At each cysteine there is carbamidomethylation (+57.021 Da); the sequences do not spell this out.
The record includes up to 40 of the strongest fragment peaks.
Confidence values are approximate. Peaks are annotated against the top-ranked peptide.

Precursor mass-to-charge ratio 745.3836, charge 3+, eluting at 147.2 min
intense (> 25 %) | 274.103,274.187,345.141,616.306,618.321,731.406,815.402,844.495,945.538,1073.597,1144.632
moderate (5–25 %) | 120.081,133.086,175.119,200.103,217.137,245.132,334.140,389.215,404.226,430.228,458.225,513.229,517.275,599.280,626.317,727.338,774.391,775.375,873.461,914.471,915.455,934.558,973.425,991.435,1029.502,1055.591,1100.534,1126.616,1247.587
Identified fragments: 175.119 y1 | 274.187 y2 | 389.215 y3 | 517.275 y4 | 618.321 y5 | 731.406 y6 | 844.495 y7 | 945.538 y8 | 1073.597 y9 | 1144.632 y10 | 274.103 b3 | 345.141 b4 | 458.225 b5 | 991.435 b10 | 1055.591 y9-H2O | 1126.616 y10-H2O | 626.317 b7-H2O | 973.425 b10-H2O | 430.228 a5 | 200.103 int AQ
Call: TGDAISVMSEVAQTLLTQDVR
Certainty: very high, 99%
Competing matches: none
Modified residues: none
Theoretical neutral mass: 2233.1260 Da
Precursor error: +1.3 ppm
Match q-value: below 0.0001
From protein: 1-acyl-sn-glycerol-3-phosphate acyltransferase alpha (AGPAT1, Q99943)
Species: Homo sapiens
Neutral mass: 2233.129 Da
Probably co-isolated: MLIAMVDVIFADVAQPDQTR/3 at m/z 745.05, with 245.132 b2 | 404.226 y3 | 616.306 y5 | 774.391 b7 | 815.402 y7 | 873.461 b8 | 914.471 y8 | 1029.502 y9 | 1100.534 y10

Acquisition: The analysed material came from Homo sapiens. Experimental condition: strain: HEK293T; material: cells; genotype: 3x-FLAG-viperin overexpression; treatment: anti-FLAG pull-down; extract: anti-FLAG immunoprecipitation. Proteins were digested with trypsin. Precursors were fragmented using HCD; instrument: Orbitrap Fusion.